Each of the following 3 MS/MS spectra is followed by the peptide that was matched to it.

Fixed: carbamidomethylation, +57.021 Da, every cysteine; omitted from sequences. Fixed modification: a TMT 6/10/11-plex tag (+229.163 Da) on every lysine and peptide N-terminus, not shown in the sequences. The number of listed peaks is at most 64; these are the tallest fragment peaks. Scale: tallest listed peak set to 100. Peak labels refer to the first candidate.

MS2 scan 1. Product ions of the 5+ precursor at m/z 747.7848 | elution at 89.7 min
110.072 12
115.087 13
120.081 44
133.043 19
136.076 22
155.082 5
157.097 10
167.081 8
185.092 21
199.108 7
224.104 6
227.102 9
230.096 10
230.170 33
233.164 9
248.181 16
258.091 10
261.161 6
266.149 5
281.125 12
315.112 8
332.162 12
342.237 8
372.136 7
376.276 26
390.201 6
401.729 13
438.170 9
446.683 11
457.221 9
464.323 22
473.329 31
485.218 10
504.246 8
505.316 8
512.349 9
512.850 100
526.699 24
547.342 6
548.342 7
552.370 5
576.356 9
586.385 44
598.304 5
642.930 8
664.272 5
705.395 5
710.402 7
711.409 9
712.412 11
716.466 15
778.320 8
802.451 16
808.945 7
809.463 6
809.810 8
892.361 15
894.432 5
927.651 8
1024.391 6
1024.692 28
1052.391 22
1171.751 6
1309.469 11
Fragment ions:
* 376.276 = y_1
* 473.329 = y_2
* 927.651 = y_4
* 464.323 = y_4²⁺
* 1024.692 = y_5
* 512.850 = y_5²⁺
* 342.237 = y_5³⁺
* 1171.751 = y_6
* 586.385 = y_6²⁺
* 642.930 = y_7²⁺
* 716.466 = y_8²⁺
* 809.463 = y_19³⁺
* 390.201 = b_1
* 504.246 = b_2
* 664.272 = b_3
* 778.320 = b_4
* 892.361 = b_5
* 1052.391 = b_6
* 1309.469 = b_8
* 1024.391 = a_6
* 155.082 = PG internal
* 157.097 = PS-CO internal
* 167.081 = PS-H2O internal
* 185.092 = PS internal
* 230.096 = CP-CO internal
* 233.164 = FI-CO internal
* 258.091 = CP internal
* 261.161 = FI internal
* 315.112 = CPG internal
* 372.136 = NCP internal
* 485.218 = PGCGL internal
* 552.370 = PPK internal
* 598.304 = PGCGLL internal
* 120.081 = F immonium
* 133.043 = C(cam) immonium
* 230.170 = intact tag
Peptide: CNCNNCPCPGCGLLGGPSVFIFPPKPK (prob. 90%)
Theoretical neutral mass: 3733.8632 Da

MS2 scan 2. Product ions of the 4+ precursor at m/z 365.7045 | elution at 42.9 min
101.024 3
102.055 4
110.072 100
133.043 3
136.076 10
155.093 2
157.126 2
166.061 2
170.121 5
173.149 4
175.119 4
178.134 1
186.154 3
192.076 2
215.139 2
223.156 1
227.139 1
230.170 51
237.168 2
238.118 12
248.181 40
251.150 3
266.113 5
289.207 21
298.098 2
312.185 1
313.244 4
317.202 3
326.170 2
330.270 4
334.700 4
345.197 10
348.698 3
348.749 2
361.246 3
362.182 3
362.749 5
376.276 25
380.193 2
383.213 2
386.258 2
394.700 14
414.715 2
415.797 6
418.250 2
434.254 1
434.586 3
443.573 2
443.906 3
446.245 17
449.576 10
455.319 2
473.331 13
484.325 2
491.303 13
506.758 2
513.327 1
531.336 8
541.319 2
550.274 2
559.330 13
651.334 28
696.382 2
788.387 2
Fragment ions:
* 376.276 = y_1
* 491.303 = y_2
* 651.334 = y_3
* 326.170 = y_3²⁺
* 788.387 = y_4
* 394.700 = y_4²⁺
* 559.330 = b_3
* 506.758 = y_6-H2O²⁺
* 550.274 = y_7-H2O²⁺
* 541.319 = b_3-H2O
* 531.336 = a_3
* 223.156 = LH-CO internal
* 251.150 = LH internal
* 298.098 = HC internal
* 362.182 = ELH-H2O internal
* 380.193 = ELH internal
* 102.055 = E immonium
* 110.072 = H immonium
* 133.043 = C(cam) immonium
* 230.170 = intact tag
Peptide: LSELHCDK (prob. 98%)
Theoretical neutral mass: 1458.7906 Da

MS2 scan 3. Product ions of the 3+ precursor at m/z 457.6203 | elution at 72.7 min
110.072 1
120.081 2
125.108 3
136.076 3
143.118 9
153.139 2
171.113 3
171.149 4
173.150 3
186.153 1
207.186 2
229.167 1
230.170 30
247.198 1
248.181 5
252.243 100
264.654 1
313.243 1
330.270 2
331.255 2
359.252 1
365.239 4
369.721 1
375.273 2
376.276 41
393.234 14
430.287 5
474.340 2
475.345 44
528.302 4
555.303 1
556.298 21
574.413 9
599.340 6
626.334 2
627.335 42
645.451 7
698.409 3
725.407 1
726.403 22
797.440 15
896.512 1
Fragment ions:
* 376.276 = y_1
* 475.345 = y_2
* 574.413 = y_3
* 645.451 = y_4
* 393.234 = b_1
* 556.298 = b_2
* 627.335 = b_3
* 726.403 = b_4
* 797.440 = b_5
* 896.512 = b_6
* 359.252 = y_1-NH3
* 365.239 = a_1
* 528.302 = a_2
* 599.340 = a_3
* 698.409 = a_4
* 143.118 = AV-CO internal
* 171.113 = AV internal
* 136.076 = Y immonium
* 230.170 = intact tag
Peptide: YYAVAVVK (prob. 99%)
Theoretical neutral mass: 1369.8375 Da

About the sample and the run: Species of origin: Canis lupus familiaris. Sample conditions: material: cerebrospinal fluid; multiplexed groups: intervertebral disc herniation and healthy control, with pooled internal standard. enzyme=trypsin. Mass spectrometer used: Q Exactive Plus.